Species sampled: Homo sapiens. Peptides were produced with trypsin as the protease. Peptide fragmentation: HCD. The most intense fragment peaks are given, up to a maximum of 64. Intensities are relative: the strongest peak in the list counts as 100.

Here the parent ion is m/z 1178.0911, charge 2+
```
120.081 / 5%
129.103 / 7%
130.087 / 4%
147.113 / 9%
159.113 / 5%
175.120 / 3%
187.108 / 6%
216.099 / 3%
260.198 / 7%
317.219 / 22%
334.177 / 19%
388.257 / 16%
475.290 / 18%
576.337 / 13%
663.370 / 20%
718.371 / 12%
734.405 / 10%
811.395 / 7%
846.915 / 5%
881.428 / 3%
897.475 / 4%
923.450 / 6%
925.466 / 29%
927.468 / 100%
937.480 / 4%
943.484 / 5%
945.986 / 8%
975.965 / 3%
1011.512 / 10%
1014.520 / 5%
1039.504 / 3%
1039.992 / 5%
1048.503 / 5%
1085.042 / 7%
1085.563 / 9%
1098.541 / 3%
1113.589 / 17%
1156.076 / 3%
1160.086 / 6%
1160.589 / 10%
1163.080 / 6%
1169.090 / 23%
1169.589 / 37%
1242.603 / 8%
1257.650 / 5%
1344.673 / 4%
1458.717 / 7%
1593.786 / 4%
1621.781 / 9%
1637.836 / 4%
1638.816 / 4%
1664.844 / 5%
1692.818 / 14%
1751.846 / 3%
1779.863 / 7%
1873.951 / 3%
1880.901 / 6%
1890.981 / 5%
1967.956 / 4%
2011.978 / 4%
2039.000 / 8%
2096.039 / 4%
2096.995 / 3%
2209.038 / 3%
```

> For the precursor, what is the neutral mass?
(m/z − 1.00728) × 2 = 2354.168 Da.

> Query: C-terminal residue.
The residue is lysine (K).

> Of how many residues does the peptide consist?
23 residues.

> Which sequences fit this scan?
SVFMPRPQAVGSSNYASTSAGLK - very strong

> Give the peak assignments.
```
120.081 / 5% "imm F"
129.103 / 7% "y1-H2O"
130.087 / 4% "y1-NH3"
147.113 / 9% "y1"
159.113 / 5% "a2"
175.120 / 3% "unknown"
187.108 / 6% "b2"
216.099 / 3% "internal-SAG"
260.198 / 7% "y2"
317.219 / 22% "y3"
334.177 / 19% "b3"
388.257 / 16% "y4"
475.290 / 18% "y5"
576.337 / 13% "y6"
663.370 / 20% "y7"
718.371 / 12% "b6"
734.405 / 10% "y8"
811.395 / 7% "b15(2+)"
846.915 / 5% "b16(2+)"
881.428 / 3% "b17-H2O(2+)"
897.475 / 4% "y9"
923.450 / 6% "unknown"
925.466 / 29% "b8-H2O"
927.468 / 100% "unknown"
937.480 / 4% "y19-NH3(2+)"
943.484 / 5% "b8"
945.986 / 8% "y19(2+)"
975.965 / 3% "b19-NH3(2+)"
1011.512 / 10% "y10"
1014.520 / 5% "b9"
1039.504 / 3% "b21-H2O(2+)"
1039.992 / 5% "b21-NH3(2+)"
1048.503 / 5% "b21(2+)"
1085.042 / 7% "y21(2+)"
1085.563 / 9% "unknown"
1098.541 / 3% "y11"
1113.589 / 17% "b10"
1156.076 / 3% "unknown"
1160.086 / 6% "unknown"
1160.589 / 10% "unknown"
1163.080 / 6% "unknown"
1169.090 / 23% "parent-H2O(2+)"
1169.589 / 37% "parent-NH3(2+)"
1242.603 / 8% "y13"
1257.650 / 5% "b12"
1344.673 / 4% "b13"
1458.717 / 7% "b14"
1593.786 / 4% "a15"
1621.781 / 9% "b15"
1637.836 / 4% "y17"
1638.816 / 4% "unknown"
1664.844 / 5% "unknown"
1692.818 / 14% "b16"
1751.846 / 3% "unknown"
1779.863 / 7% "b17"
1873.951 / 3% "y19-NH3"
1880.901 / 6% "b18"
1890.981 / 5% "y19"
1967.956 / 4% "b19"
2011.978 / 4% "unknown"
2039.000 / 8% "unknown"
2096.039 / 4% "unknown"
2096.995 / 3% "unknown"
2209.038 / 3% "unknown"
```

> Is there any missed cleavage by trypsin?
Missed sites: 0.

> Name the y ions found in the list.
y1, y2, y3, y4, y5, y6, y7, y8, y9, y10, y11, y13, y17, y19 and y21.

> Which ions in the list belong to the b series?
b2, b3, b6, b8, b9, b10, b12, b13, b14, b15, b16, b17, b18, b19 and b21.